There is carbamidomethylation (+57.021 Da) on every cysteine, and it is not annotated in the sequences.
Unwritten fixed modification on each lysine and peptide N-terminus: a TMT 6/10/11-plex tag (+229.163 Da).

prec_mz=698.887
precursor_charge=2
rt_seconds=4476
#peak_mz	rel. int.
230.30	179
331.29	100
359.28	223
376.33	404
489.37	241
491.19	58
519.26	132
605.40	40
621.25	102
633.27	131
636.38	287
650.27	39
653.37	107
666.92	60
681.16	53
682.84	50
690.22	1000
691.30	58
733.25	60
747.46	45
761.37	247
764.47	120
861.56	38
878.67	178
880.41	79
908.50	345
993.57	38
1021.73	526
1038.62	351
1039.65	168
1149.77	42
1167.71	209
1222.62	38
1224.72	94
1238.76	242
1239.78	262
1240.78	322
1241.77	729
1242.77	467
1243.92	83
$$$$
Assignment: ECNQFLK
Conf.: 0.99
Modified residues: only the fixed ones
Monoisotopic mass: 1395.7586 Da
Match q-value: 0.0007
Protein: WASH complex subunit 5 (PAPYR_7328, A0ABQ8UDC0)
Residues: 772-778
Organism: Paratrimastix pyriformis
Order not shown by the fragments: none
Peak annotations:
| m/z | ion |
|---|---|
| 376.33 | y1 |
| 489.37 | y2 |
| 636.38 | y3 |
| 764.47 | y4 |
| 878.67 | y5 |
| 1038.62 | y6 |
| 359.28 | b1 |
| 519.26 | b2 |
| 633.27 | b3 |
| 761.37 | b4 |
| 908.50 | b5 |
| 1021.73 | b6 |
| 747.46 | y4-NH3 |
| 861.56 | y5-NH3 |
| 331.29 | a1 |
| 491.19 | a2 |
| 605.40 | a3 |
| 880.41 | a5 |
| 993.57 | a6 |
| 690.22 | prec-H2O(2+) |
| 1039.65 | y6 M+1 |

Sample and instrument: In terms of species, the sample is from Paratrimastix pyriformis. Sample details: material: cells; tmt channels: differential centrifugation subcellular fractions (LOPIT). Digested with trypsin. Spectra from Orbitrap Fusion, fragmentation method CID. Fragments were measured at unit resolution, so match them within 0.5 m/z.